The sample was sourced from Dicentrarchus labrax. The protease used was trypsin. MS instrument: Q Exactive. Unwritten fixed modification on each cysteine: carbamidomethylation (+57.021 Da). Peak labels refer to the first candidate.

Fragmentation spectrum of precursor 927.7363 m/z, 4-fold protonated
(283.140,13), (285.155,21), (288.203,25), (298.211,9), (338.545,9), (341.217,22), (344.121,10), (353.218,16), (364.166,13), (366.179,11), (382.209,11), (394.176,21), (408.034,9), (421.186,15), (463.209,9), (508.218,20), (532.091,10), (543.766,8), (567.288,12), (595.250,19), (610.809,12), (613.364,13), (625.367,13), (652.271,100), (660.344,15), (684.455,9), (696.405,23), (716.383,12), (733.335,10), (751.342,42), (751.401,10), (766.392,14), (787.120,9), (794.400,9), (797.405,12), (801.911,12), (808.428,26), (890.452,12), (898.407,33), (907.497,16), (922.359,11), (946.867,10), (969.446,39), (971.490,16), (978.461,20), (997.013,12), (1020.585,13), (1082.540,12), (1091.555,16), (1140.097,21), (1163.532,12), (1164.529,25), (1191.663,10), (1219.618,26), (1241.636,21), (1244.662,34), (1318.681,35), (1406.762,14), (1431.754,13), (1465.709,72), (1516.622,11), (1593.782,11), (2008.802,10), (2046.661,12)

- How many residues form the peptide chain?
  Its length is 35 residues.

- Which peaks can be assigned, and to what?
  364.166 [y3 +CGK], 421.186 [y4 +G], 508.218 [y5 +S], 595.250 [y6 +S], 652.271 [y7 +G], 751.342 [y8 +V], 898.407 [y9 +F], 969.446 [y10 +A], 1082.540 [y11 +L], 1465.709 [y15], 1593.782 [y16 +K], 797.405 [y16^2], 890.452 [y18^2 +SV], 997.013 [y20^2 +NV], 766.392 [b6], 978.461 [b8 +PD], 1091.555 [b9 +I], 1219.618 [b10 +Q], 1318.681 [b11 +V], 1431.754 [b12 +L], 716.383 [b12^2], 801.911 [b14^2 +NG], 733.335 [y8-H2O], 394.176 [b3-H2O], 283.140 [internal-PGQ], 285.155 [internal-LNG], 341.217 [internal-IQV], 567.288 [internal-PTRPD]

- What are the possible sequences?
  FTYPTRPDIQVLNGLNVSVKPGQTLAFVGSSGCGK - high

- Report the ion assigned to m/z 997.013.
  The signal at m/z 997.013 is annotated y20^2: the last 20 residues (NVSVKPGQTLAFVGSSGCGK), charge 2+.